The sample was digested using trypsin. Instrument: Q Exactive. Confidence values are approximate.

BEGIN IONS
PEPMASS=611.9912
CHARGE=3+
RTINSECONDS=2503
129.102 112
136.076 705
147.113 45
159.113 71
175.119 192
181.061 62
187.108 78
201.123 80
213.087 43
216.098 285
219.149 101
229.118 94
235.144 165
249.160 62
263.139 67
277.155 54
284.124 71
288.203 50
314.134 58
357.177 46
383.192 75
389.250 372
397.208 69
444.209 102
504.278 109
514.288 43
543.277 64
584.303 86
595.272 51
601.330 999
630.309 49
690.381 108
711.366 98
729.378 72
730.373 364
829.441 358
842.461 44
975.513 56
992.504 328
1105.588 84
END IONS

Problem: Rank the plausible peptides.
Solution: SQIDVSVIYVEPDTLR
P(correct): 0.99

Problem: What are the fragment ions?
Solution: 175.119 [y1 +R] | 288.203 [y2 +L] | 389.250 [y3 +T] | 504.278 [y4 +D] | 601.330 [y5 +P] | 730.373 [y6 +E] | 829.441 [y7 +V] | 992.504 [y8 +Y] | 1105.588 [y9 +I] | 216.098 [b2 +SQ] | 444.209 [b4 +ID] | 543.277 [b5 +V] | 630.309 [b6 +S] | 729.378 [b7 +V] | 842.461 [b8 +I] | 584.303 [y5-NH3] | 357.177 [y6-NH3^2+] | 711.366 [b7-H2O] | 159.113 [int VS-CO] | 187.108 [int VS] | 201.123 [int ID-CO] | 213.087 [int PD] | 229.118 [int ID] | 235.144 [int YV-CO] | 249.160 [int IY-CO] | 263.139 [int YV] | 277.155 [int IY] | 314.134 [int PDT] | 136.076 [immonium Y]

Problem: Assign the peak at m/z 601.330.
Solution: The peak at m/z 601.330 belongs to y5, i.e. the last 5 residues (PDTLR), charge 1+.

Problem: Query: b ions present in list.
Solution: b2, b4, b5, b6, b7 and b8.

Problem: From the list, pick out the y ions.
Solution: y1, y2, y3, y4, y5, y6, y7, y8 and y9.

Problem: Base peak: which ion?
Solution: The ion y5 gives the peak at m/z 601.330; it corresponds to the last 5 residues (PDTLR), charge 1+.